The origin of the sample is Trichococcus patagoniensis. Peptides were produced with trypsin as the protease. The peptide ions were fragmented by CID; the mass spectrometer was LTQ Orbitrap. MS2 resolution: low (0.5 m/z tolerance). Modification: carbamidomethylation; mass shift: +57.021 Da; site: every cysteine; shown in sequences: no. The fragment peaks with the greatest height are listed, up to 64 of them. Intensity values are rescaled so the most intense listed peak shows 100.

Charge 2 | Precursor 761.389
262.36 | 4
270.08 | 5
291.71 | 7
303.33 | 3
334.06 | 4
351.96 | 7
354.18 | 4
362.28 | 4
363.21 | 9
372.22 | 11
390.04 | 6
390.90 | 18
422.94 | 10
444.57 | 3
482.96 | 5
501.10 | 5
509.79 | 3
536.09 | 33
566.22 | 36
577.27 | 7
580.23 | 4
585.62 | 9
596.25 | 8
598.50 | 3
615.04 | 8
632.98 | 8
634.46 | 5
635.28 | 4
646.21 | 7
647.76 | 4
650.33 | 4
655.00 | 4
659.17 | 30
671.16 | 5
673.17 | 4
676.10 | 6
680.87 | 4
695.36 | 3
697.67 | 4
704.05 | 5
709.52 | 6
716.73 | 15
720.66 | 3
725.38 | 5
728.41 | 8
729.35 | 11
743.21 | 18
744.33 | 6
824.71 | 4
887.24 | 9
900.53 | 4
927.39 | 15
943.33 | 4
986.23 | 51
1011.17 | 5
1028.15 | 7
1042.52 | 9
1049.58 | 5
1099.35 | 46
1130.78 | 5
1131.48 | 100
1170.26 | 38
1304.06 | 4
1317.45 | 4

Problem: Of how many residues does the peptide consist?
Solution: Number of residues: 15.

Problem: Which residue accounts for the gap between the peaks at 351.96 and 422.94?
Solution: The gap equals 70.98 and corresponds to alanine (A), which has a residue mass of 71.04.

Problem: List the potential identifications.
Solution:
1. AGYVPGKDVVLAM[+15.9949]DA (very strong)

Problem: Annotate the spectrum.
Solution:
* 351.96 = y_3
* 390.90 = b_4
* 422.94 = y_4
* 536.09 = y_5
* 566.22 = y_11^2
* 585.62 = b_12^2
* 655.00 = b_7-18
* 659.17 = b_13^2
* 673.17 = b_7
* 716.73 = b_14^2 or y_14-18^2
* 887.24 = b_9
* 986.23 = b_10
* 1099.35 = b_11
* 1131.48 = y_11
* 1170.26 = b_12
* 1317.45 = b_13